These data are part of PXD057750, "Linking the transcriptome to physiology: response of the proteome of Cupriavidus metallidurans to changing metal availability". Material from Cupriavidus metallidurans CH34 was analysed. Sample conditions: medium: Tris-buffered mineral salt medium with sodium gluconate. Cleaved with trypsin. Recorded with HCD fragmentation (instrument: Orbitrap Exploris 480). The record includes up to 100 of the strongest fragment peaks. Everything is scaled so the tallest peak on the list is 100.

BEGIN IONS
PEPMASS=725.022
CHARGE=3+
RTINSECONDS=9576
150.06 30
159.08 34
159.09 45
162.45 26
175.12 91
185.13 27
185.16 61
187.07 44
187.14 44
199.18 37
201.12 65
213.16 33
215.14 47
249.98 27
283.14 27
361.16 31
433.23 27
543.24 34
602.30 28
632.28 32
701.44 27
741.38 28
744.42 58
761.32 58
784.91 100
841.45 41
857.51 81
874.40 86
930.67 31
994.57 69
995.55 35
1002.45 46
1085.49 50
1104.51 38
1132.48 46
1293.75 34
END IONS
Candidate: LVEWLDATLEEIERDPGGM
Certainty: highly likely
Modified residues: none | Calculated monoisotopic mass: 2172.0409 Da | Bond coverage: 7 of 18 | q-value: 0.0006 | Source protein: DUF2486 family protein (Rmet_2805, Q1LJJ8) | Neutral mass: 2172.044 Da
Identified fragments: 150.06 = y1 | 159.09 = Imm-W | 185.16 = a2 | 213.16 = b2 | 361.16 = y4 | 632.28 = y6 | 761.32 = y7 | 874.40 = y8 | 1132.48 = y10
Further peaks fit a co-eluting peptide: VRTDEESGQTIISGMGELHLEILVDR/4 at m/z 725.12, with 175.12 = y1 | 744.42 = y6 | 857.51 = y7 | 994.57 = y8 | 1002.45 = b9